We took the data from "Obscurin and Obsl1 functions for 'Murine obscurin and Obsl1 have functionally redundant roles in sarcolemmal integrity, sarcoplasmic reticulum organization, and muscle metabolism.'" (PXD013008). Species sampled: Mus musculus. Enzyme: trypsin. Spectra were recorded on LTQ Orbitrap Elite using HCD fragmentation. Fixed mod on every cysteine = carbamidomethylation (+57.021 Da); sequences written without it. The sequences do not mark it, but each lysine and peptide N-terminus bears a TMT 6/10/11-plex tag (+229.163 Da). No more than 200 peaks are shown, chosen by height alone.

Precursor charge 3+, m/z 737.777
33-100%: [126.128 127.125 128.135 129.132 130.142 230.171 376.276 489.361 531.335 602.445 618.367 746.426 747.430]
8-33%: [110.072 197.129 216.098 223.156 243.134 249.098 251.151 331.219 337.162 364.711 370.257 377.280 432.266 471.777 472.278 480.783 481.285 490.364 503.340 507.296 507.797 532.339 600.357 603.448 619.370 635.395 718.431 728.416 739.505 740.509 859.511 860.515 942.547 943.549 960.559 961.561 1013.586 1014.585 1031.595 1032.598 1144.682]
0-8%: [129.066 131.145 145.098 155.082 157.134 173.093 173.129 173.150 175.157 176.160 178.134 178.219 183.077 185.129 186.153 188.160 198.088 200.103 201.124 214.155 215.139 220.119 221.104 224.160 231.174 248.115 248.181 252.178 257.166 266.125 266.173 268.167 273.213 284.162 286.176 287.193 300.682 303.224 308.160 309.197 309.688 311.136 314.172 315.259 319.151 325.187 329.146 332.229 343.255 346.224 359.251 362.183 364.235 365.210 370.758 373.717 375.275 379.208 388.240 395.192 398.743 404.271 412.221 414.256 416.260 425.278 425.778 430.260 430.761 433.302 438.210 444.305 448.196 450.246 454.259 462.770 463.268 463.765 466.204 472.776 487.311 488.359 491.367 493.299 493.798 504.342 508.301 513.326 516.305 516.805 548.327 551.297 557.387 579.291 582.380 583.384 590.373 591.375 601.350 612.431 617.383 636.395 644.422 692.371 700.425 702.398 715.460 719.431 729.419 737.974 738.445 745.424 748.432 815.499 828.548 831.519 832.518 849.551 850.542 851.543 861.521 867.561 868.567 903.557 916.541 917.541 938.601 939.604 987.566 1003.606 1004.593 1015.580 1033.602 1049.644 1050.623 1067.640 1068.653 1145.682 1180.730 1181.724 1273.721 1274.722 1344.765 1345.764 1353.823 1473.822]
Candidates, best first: {"TTVSQITAIEAQHLLK": "high, 99%"}
Modifications: only the fixed ones | Chemical formula: C93[13C]8H173N23[15N]2O29 | Cleavages seen: 15 of 15 | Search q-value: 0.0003 | Protein: Glycogen [starch] synthase, muscle (Gys1, Q9Z1E4) | Position in protein: 256-271 | Protein's organism: Mus musculus | Measured neutral mass: 2210.309 Da
Peak assignments:
* 110.07 = imm(H)
* 126.13 = reporter ion
* 127.13 = reporter ion
* 128.14 = reporter ion
* 129.13 = reporter ion
* 130.14 = reporter ion
* 131.15 = reporter ion
* 145.10 = internal TA-28
* 155.08 = internal TA-18
* 157.13 = internal AI-28
* 173.09 = internal TA
* 173.13 = internal TV-28
* 185.13 = internal AI
* 197.13 = internal IT-18
* 198.09 = internal SQ-18
* 200.10 = internal AQ
* 201.12 = internal TV
* 215.14 = internal IT
* 216.10 = internal SQ
* 223.16 = internal HL-28
* 224.16 = internal HL-28+i
* 230.17 = intact tag
* 231.17 = intact tag+i
* 243.13 = internal IE
* 251.15 = internal HL
* 266.13 = internal QH
* 268.17 = internal ITA-18
* 286.18 = internal ITA
* 303.22 = a1
* 311.14 = internal EAQ-18
* 314.17 = internal AIE
* 329.15 = internal EAQ
* 331.22 = b1
* 337.16 = internal AQH
* 359.25 = y1-17
* 364.24 = internal HLL
* 370.26 = y4(2+)
* 370.76 = y4(2+)+i
* 376.28 = y1
* 377.28 = y1+i
* 379.21 = internal QHL
* 404.27 = a2
* 414.26 = b2-18
* 432.27 = b2
* 450.25 = internal AQHL
* 466.20 = internal EAQH
* 489.36 = y2
* 490.36 = y2+i
* 491.37 = y2+2i
* 503.34 = a3
* 504.34 = a3+i
* 513.33 = b3-18
* 531.34 = b3
* 532.34 = b3+i
* 590.37 = a4
* 591.38 = a4+i
* 600.36 = b4-18
* 602.45 = y3
* 603.45 = y3+i
* 617.38 = y9-18(2+)
* 618.37 = b4
* 619.37 = b4+i
* 718.43 = a5
* 719.43 = a5+i
* 728.42 = b5-18
* 729.42 = b5-18+i
* 739.51 = y4
* 740.51 = y4+i
* 746.43 = b5
* 747.43 = b5+i
* 748.43 = b5+2i
* 831.52 = a6
* 832.52 = a6+i
* 850.54 = y5-17
* 851.54 = y5-17+i
* 859.51 = b6
* 860.52 = b6+i
* 861.52 = b6+2i
* 867.56 = y5
* 868.57 = y5+i
* 938.60 = y6
* 939.60 = y6+i
* 942.55 = b7-18
* 943.55 = b7-18+i
* 960.56 = b7
* 961.56 = b7+i
* 1003.61 = a8
* 1013.59 = b8-18
* 1014.59 = b8-18+i
* 1015.58 = b8-18+2i
* 1031.60 = b8
* 1032.60 = b8+i
* 1033.60 = b8+2i
* 1050.62 = y7-17
* 1067.64 = y7
* 1068.65 = y7+i
* 1144.68 = b9
* 1145.68 = b9+i
* 1180.73 = y8
* 1181.72 = y8+i
* 1273.72 = b10
* 1274.72 = b10+i
* 1344.77 = b11
* 1345.76 = b11+i